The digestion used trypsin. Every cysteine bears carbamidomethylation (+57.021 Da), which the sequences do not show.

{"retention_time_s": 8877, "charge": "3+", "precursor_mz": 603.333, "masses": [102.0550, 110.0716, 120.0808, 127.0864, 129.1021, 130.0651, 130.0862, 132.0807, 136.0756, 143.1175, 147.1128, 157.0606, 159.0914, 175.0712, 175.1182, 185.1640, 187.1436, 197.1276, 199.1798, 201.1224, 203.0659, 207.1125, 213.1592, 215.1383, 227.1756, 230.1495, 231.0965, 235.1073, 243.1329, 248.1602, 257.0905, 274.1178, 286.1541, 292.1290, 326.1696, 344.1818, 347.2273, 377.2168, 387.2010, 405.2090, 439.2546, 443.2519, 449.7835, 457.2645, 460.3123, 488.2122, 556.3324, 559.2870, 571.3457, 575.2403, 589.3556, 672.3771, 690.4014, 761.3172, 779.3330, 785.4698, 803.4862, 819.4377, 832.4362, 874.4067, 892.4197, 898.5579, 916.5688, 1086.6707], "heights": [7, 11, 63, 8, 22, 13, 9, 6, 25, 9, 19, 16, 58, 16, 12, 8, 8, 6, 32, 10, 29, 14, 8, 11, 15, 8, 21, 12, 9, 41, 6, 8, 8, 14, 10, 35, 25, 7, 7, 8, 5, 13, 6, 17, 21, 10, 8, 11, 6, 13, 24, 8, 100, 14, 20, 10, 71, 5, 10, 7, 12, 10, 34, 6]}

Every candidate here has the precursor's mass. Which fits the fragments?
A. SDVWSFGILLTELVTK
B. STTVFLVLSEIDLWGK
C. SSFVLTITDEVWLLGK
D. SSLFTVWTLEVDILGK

SDVWSFGILLTELVTK, choice A.

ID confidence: 99%
Fragment annotation: 102.06 -> imm(E), 120.08 -> imm(F), 129.10 -> y1-H2O, 130.09 -> y1-NH3, 147.11 -> y1, 159.09 -> imm(W), 175.07 -> a2, 185.16 -> internal-LV-CO, 187.14 -> internal-LT-CO, 197.13 -> internal-LT-H2O, 199.18 -> internal-IL-CO, 201.12 -> internal-VT, 203.07 -> b2, 207.11 -> internal-SF-CO, 213.16 -> internal-LV, 215.14 -> internal-LT, 227.18 -> internal-IL, 230.15 -> y2-H2O, 231.10 -> internal-TE, 235.11 -> internal-SF, 243.13 -> internal-EL, 248.16 -> y2, 274.12 -> internal-WS, 286.15 -> internal-VW, 292.13 -> internal-SFG, 326.17 -> internal-LTE-H2O, 344.18 -> internal-LTE, 347.23 -> y3, 405.21 -> internal-SFGI, 443.25 -> internal-TELV, 449.78 -> y8-H2O²⁺, 457.26 -> internal-LLTE, 460.31 -> y4, 488.21 -> b4, 571.35 -> y5-H2O, 575.24 -> b5, 589.36 -> y5, 690.40 -> y6, 761.32 -> b7-H2O, 779.33 -> b7, 785.47 -> y7-H2O, 803.49 -> y7, 874.41 -> b8-H2O, 892.42 -> b8, 898.56 -> y8-H2O, 916.57 -> y8, 1086.67 -> y10